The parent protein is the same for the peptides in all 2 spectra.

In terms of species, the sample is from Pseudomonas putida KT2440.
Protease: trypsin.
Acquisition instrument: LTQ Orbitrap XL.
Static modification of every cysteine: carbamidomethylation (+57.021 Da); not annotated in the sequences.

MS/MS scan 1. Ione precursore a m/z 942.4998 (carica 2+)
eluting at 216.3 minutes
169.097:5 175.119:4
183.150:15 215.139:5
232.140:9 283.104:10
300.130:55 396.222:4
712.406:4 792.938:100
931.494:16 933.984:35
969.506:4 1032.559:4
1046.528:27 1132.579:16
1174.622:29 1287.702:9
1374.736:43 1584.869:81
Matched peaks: 175.119 [y1 +R], 232.140 [y2 +G], 931.494 [y8], 1046.528 [y9 +D], 1174.622 [y10 +K], 1287.702 [y11 +L], 1374.736 [y12 +S], 1584.869 [y14 +PI], 792.938 [y14(2+)], 300.130 [b3 +NGQ], 283.104 [b3-NH3], 933.984 [parent-NH3(2+)], 396.222 [GQPI internal]
Putative IDs:
1) NGQPISLKDWASELIGR	high, 99%

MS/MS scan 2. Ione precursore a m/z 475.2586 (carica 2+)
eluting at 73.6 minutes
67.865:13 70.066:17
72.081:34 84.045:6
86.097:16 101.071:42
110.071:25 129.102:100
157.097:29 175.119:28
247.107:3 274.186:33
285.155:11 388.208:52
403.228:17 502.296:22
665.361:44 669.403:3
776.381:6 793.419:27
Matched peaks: 175.119 [y1 +R], 274.186 [y2 +V], 403.228 [y3 +E], 502.296 [y4 +V], 665.361 [y5 +Y], 793.419 [y6 +Q], 157.097 [b2 +GV], 285.155 [b3 +Q], 388.208 [y6-H2O(2+)], 129.102 [a2], 72.081 [imm V], 84.045 [imm E-H2O], 101.071 [imm Q]
Putative IDs:
1) GVQYVEVR	high, 99%

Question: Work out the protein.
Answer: Glutamate--cysteine ligase (gshA, Q88R90).

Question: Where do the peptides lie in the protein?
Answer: GVQYVEVR (322-329), NGQPISLKDWASELIGR (393-409).

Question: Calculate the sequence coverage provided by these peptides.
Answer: They account for 25 of the protein's 525 residues (5%).